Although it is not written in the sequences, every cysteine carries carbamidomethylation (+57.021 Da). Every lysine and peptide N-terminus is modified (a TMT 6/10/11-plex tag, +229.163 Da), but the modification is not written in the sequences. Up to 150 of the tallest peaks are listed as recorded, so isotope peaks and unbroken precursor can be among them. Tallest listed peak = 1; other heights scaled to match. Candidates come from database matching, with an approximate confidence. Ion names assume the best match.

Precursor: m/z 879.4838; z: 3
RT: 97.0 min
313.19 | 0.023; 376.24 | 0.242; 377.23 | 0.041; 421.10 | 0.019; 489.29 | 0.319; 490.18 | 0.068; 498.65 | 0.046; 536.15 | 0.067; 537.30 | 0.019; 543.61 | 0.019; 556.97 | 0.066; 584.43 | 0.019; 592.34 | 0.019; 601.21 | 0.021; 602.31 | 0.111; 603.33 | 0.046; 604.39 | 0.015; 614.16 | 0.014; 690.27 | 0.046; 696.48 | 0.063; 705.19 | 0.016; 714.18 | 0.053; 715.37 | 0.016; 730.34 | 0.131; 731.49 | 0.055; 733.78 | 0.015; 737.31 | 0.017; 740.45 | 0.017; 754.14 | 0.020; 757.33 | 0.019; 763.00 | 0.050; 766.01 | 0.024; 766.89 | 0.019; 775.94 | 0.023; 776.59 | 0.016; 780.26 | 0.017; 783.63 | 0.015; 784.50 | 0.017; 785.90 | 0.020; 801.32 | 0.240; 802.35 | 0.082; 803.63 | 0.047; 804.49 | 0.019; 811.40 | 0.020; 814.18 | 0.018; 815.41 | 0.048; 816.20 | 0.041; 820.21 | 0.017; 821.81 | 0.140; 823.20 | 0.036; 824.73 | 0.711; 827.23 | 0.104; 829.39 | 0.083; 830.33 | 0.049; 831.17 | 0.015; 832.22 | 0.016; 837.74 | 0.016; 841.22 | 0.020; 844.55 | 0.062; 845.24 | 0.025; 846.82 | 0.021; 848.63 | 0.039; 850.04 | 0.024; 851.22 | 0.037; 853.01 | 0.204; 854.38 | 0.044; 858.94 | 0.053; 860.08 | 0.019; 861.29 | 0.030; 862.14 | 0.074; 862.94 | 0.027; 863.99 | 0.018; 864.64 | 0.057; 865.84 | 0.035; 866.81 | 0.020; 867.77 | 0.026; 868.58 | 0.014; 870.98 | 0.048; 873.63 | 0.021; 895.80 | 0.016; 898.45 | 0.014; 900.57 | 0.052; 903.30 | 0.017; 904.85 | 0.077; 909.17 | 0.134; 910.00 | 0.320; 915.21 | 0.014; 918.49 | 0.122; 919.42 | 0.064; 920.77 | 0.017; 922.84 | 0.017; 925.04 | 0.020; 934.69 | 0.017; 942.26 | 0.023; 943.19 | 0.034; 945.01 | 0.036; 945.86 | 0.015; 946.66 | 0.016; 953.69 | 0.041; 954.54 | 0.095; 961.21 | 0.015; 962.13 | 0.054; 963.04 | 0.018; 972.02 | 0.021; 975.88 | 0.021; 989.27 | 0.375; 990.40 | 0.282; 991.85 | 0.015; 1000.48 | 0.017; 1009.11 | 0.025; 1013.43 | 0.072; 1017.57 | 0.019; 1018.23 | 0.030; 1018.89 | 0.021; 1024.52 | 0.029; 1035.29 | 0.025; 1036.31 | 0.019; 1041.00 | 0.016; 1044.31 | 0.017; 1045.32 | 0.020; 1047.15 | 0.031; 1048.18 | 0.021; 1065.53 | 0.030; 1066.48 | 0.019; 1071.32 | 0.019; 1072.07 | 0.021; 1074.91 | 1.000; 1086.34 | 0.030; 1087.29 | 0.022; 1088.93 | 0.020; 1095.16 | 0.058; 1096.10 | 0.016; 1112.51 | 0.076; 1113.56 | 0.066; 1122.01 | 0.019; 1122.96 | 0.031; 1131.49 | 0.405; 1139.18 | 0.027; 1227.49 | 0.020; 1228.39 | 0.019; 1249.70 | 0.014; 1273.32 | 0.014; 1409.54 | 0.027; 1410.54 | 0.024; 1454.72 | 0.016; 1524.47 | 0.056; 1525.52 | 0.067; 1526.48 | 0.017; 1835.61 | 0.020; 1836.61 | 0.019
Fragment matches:
376.24 y1
489.29 y2
602.31 y3
730.34 y4
801.32 y5
1112.51 y8
1227.49 y9
775.94 y12²⁺
824.73 y13²⁺
962.13 y15²⁺
601.21 b4
714.18 b5
829.39 b6
989.27 b7
1086.34 b8
1409.54 b11
1524.47 b12
918.49 b15²⁺
1131.49 b19²⁺
853.01 b14-H2O²⁺
909.17 b15-H2O²⁺
1074.91 y17²⁺ or b18²⁺
377.23 y1 M+1
490.18 y2 M+1
603.33 y3 M+1
715.37 b5 M+1
731.49 y4 M+1
802.35 y5 M+1
830.33 b6 M+1
990.40 b7 M+1
1087.29 b8 M+1
1113.56 y8 M+1
1228.39 y9 M+1
1410.54 b11 M+1
Putative IDs:
1) NGSLLDCPPPEDPTIAQLLK	firm, 99%
Formula: C111[13C]8H196N26[15N]2O36S
Matched intensity: 58%
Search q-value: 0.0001
Source protein: Phosphoinositide 3-kinase regulatory subunit 4 (Pik3r4, Q8VD65)
Residues: 753-772
Protein's organism: Mus musculus
Measured neutral mass: 2635.430 Da

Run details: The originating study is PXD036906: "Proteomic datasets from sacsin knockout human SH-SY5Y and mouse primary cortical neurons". Organism: Mus musculus. Proteins were proteolysed with trypsin. Acquired with CID fragmentation. Fragments were measured at unit resolution, so match them within 0.5 m/z.